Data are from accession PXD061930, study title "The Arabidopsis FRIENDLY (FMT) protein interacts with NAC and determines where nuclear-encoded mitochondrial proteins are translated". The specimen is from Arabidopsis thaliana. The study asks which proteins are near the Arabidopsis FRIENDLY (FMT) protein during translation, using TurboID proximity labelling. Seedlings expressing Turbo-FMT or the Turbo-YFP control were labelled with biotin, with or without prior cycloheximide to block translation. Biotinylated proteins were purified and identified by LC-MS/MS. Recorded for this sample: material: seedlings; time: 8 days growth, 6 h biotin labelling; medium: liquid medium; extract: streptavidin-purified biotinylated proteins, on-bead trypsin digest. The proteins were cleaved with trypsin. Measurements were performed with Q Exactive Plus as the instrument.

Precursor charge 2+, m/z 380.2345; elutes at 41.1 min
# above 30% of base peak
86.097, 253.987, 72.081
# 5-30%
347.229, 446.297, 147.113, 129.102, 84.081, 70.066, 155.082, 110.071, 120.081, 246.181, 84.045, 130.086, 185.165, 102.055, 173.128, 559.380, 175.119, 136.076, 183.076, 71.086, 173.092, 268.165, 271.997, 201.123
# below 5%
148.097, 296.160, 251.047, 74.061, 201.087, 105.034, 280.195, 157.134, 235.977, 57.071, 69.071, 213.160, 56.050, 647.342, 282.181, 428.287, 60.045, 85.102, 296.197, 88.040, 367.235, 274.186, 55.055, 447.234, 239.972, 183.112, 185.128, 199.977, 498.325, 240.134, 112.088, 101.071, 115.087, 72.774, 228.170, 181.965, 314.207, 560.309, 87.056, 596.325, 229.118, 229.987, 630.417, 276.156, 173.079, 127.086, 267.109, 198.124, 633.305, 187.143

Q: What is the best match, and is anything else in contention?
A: EAIVTVK
Match confidence: high, 99%
Other candidates: none found

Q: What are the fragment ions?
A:
147.11 → y1
246.18 → y2
347.23 → y3
446.30 → y4
559.38 → y5
280.20 → y5^2
630.42 → y6
201.09 → b2
129.10 → y1-H2O
130.09 → y1-NH3
228.17 → y2-H2O
428.29 → y4-H2O
183.08 → b2-H2O
296.16 → b3-H2O
102.06 → a1
173.09 → a2
157.13 → internal AI-CO
173.13 → internal VT-CO
183.11 → internal VT-H2O
185.13 → internal AI
185.17 → internal IV-CO
201.12 → internal VT
213.16 → internal IV
296.20 → internal IVT-H2O
314.21 → internal IVT
72.08 → immonium V
74.06 → immonium T
84.05 → immonium E-H2O
84.08 → immonium K-NH3
86.10 → immonium L/I

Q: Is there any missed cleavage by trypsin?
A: Missed sites: 0.